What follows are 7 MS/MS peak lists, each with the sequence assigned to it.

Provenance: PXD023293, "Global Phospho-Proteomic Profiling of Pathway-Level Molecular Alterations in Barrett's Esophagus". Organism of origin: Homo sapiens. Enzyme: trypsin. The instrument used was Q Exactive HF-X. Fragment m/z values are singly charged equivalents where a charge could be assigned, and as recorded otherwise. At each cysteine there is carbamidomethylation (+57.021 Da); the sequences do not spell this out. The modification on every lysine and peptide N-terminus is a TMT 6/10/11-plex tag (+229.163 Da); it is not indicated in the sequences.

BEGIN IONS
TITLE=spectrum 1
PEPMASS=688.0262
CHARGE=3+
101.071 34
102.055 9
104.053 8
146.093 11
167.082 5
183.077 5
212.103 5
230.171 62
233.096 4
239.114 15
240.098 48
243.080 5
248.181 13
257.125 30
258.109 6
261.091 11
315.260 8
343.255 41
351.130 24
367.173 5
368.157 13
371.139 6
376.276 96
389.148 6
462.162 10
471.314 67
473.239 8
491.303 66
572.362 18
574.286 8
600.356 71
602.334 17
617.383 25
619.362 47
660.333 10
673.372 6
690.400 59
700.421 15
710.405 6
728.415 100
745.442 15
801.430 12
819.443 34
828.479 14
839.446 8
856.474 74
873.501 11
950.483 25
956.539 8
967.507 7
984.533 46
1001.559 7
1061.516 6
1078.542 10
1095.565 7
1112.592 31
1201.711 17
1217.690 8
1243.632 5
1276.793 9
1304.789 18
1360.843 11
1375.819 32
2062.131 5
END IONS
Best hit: LQEQQQQMEAQDK [confident, 99%]
Identified fragments:
  376.276 y1
  491.303 y2
  619.362 y3
  690.400 y4
  819.443 y5
  950.483 y6
  1078.542 y7
  343.255 b1
  471.314 b2
  600.356 b3
  728.415 b4
  856.474 b5
  984.533 b6
  1112.592 b7
  1243.632 b8
  602.334 y3-NH3
  673.372 y4-NH3
  801.430 y5-H2O
  1061.516 y7-NH3
  710.405 b4-H2O
  839.446 b5-NH3
  967.507 b6-NH3
  1095.565 b7-NH3
  315.260 a1
  572.362 a3
  700.421 a4
  828.479 a5
  956.539 a6
  233.096 internal ME-CO
  240.098 internal QE-H2O
  243.080 internal ME-H2O
  257.125 internal QQ
  258.109 internal QE
  261.091 internal ME
  371.139 internal QME-H2O
  389.148 internal QME
  101.071 Q immonium
  102.055 E immonium
  104.053 M immonium
  230.171 cleaved tag

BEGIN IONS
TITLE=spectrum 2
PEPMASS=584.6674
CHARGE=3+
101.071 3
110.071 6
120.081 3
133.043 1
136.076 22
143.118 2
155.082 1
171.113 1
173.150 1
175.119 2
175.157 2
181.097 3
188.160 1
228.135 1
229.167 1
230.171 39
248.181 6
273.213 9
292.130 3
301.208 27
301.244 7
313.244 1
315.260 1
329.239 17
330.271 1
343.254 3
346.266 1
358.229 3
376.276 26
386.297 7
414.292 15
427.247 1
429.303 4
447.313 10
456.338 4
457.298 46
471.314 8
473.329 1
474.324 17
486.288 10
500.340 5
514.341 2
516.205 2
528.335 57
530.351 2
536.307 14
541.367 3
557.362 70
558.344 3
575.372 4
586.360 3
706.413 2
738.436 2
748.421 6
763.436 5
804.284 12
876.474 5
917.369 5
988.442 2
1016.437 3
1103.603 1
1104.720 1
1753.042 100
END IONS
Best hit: QQVYQLGGICK [confident, 99%]
Identified fragments:
  376.276 y1
  536.307 y2
  706.413 y4
  763.436 y5
  358.229 b1
  486.288 b2
  748.421 b4
  876.474 b5
  1103.603 b8
  557.362 a3
  228.135 internal LGG
  101.071 Q immonium
  133.043 C(cam) immonium
  136.076 Y immonium
  230.171 cleaved tag

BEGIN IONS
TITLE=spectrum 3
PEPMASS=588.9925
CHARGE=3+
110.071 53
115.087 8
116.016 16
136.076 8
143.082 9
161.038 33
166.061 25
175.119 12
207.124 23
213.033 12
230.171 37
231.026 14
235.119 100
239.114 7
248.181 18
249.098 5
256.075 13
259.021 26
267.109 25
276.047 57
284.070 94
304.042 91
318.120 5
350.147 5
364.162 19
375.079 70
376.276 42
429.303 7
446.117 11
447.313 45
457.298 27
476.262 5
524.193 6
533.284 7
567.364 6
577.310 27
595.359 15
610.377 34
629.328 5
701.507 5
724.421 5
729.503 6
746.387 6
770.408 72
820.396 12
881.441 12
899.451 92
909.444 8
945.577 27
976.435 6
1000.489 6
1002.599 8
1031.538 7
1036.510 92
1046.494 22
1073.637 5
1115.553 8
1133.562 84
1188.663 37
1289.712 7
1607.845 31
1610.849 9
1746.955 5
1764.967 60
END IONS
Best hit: KAATDGADTPFGR [fairly confident, 90%]
Identified fragments:
  175.119 y1
  476.262 y4
  577.310 y5
  820.396 y8
  729.503 b3
  945.577 b5
  1002.599 b6
  1073.637 b7
  1188.663 b8
  1289.712 b9
  701.507 a3
  1764.967 precursor
  230.171 cleaved tag

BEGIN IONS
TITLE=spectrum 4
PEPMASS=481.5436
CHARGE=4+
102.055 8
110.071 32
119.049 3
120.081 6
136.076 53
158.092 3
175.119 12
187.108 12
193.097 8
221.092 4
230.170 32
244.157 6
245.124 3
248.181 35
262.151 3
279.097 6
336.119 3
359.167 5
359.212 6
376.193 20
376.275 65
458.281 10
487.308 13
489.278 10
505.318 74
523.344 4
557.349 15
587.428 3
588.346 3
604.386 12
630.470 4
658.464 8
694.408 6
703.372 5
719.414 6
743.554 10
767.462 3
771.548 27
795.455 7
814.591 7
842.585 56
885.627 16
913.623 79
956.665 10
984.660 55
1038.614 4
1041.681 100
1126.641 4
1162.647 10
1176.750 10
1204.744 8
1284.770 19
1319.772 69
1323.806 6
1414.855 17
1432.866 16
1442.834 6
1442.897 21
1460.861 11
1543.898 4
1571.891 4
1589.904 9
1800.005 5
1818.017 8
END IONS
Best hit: KALAAAGYDVEK [confident, 99%]
Identified fragments:
  376.275 y1
  505.318 y2
  604.386 y3
  719.414 y4
  587.428 b1
  658.464 b2
  771.548 b3
  842.585 b4
  913.623 b5
  984.660 b6
  1041.681 b7
  1204.744 b8
  1319.772 b9
  487.308 y2-H2O
  244.157 y2-H2O²⁺
  630.470 a2
  743.554 a3
  814.591 a4
  885.627 a5
  956.665 a6
  1176.750 a8
  193.097 internal GY-CO
  221.092 internal GY
  279.097 internal YD
  336.119 internal GYD
  102.055 E immonium
  136.076 Y immonium
  230.170 cleaved tag

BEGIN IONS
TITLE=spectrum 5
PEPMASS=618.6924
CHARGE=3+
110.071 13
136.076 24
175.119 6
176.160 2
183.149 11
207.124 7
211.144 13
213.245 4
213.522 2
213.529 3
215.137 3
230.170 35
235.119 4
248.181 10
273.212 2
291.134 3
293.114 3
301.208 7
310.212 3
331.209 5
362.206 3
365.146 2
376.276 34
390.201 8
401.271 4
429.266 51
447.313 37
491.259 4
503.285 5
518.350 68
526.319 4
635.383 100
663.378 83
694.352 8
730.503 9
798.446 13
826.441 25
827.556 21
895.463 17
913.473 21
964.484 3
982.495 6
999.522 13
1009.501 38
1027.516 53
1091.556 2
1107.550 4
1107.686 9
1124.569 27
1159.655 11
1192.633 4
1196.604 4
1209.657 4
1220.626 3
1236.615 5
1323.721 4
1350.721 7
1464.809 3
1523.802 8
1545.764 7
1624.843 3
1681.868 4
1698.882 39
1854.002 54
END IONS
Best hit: AQPHYSNPLVAAK [confident, 99%]
Identified fragments:
  376.276 y1
  447.313 y2
  518.350 y3
  730.503 y5
  827.556 y6
  301.208 b1
  429.266 b2
  526.319 b3
  663.378 b4
  826.441 b5
  913.473 b6
  1027.516 b7
  1124.569 b8
  895.463 b6-H2O
  1009.501 b7-H2O
  1107.550 b8-NH3
  1220.626 b9-NH3
  273.212 a1
  401.271 a2
  635.383 a4
  798.446 a5
  999.522 a7
  183.149 internal PL-CO
  207.124 internal PH-CO
  211.144 internal PL
  235.119 internal PH
  310.212 internal PLV
  365.146 internal YSN
  110.071 H immonium
  136.076 Y immonium
  230.170 cleaved tag

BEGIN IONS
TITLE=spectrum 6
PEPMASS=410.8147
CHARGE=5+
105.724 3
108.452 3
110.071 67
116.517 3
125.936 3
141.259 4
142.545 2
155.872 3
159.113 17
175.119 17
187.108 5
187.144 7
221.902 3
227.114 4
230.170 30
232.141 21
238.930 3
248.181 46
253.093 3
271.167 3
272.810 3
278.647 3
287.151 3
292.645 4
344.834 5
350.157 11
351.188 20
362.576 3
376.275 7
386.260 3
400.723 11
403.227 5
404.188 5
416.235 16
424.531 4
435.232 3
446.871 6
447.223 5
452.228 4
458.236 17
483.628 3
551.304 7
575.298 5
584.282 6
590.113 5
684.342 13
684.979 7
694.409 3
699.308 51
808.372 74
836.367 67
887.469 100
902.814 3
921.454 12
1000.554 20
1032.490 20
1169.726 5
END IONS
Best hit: GCHDHLTLSVSRPEGR [confident, 99%]
Identified fragments:
  175.119 y1
  232.141 y2
  458.236 y4
  351.188 y6²⁺
  400.723 y7²⁺
  887.469 y8
  1000.554 y9
  551.304 y10²⁺
  447.223 b2
  584.282 b3
  292.645 b3²⁺
  699.308 b4
  350.157 b4²⁺
  836.367 b5
  684.342 y6-NH3
  435.232 y8-H2O²⁺
  1032.490 b7-H2O
  808.372 a5
  159.113 internal SV-CO
  187.108 internal SV
  253.093 internal HD
  110.071 H immonium
  230.170 cleaved tag

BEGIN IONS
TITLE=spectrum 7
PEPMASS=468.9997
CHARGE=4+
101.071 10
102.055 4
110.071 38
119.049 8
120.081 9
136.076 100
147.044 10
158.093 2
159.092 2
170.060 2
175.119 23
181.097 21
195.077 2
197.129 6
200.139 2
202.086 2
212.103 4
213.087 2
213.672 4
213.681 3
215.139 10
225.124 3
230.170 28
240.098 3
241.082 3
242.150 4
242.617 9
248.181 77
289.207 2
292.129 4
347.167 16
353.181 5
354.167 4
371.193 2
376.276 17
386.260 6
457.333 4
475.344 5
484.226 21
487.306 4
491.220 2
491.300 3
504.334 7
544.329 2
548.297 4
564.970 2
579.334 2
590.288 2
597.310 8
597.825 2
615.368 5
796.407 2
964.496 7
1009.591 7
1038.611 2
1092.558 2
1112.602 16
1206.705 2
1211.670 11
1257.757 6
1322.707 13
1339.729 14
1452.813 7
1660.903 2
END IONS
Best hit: YQELQVSAQLHGDR [fairly confident, 90%]
Identified fragments:
  175.119 y1
  347.167 y3
  484.226 y4
  242.617 y4²⁺
  597.310 y5
  796.407 y7
  158.093 y1-NH3
  964.496 y9-H2O
  1092.558 y10-H2O
  353.181 internal QEL-H2O
  371.193 internal QEL
  101.071 Q immonium
  102.055 E immonium
  110.071 H immonium
  136.076 Y immonium
  230.170 cleaved tag